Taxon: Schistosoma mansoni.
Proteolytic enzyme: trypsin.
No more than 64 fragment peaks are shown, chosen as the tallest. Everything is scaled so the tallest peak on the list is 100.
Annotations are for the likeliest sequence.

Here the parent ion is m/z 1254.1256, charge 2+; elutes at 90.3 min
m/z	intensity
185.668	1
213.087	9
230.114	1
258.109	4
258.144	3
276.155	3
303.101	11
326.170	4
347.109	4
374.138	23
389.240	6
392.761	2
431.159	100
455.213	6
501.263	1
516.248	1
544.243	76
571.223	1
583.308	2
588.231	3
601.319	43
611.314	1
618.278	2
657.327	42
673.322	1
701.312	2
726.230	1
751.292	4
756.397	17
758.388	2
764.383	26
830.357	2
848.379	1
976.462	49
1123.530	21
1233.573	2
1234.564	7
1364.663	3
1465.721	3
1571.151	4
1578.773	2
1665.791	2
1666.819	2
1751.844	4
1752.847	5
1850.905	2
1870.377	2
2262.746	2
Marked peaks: internal PD 213.087, internal QT 230.114, internal EAG 258.109, y2-H2O 258.144, y2 276.155, b2 303.101, internal PDI 326.170, b3 374.138, y3 389.240, b4 431.159, internal PDIE 455.213, a5 516.248, b5 544.243, y5-H2O 583.308, internal PDYPD 588.231, y5 601.319, b6 657.327, internal PDYPDI 701.312, b7 756.397, y6 764.383, y8 976.462, y9 1123.530, y10-H2O 1233.573, y10-NH3 1234.564, y11 1364.663, y12 1465.721, y15 1751.844, y15 M+1 1752.847, y16 1850.905
Possible peptides:
1) [Acetyl]-MEAGLLVSAQTLQFPDYPDIEK (firm, 99%)
Chemical formula: C113H175N25O37S
Precursor error: +2.6 ppm
Protein match: Putative elongation factor-1 beta,delta (A0A3Q0KBP0)
Location: 1-22
Order taken from the database: M1-E2, S8-Q10, L12-Q13, P15-D16, P18-D19, E21-K22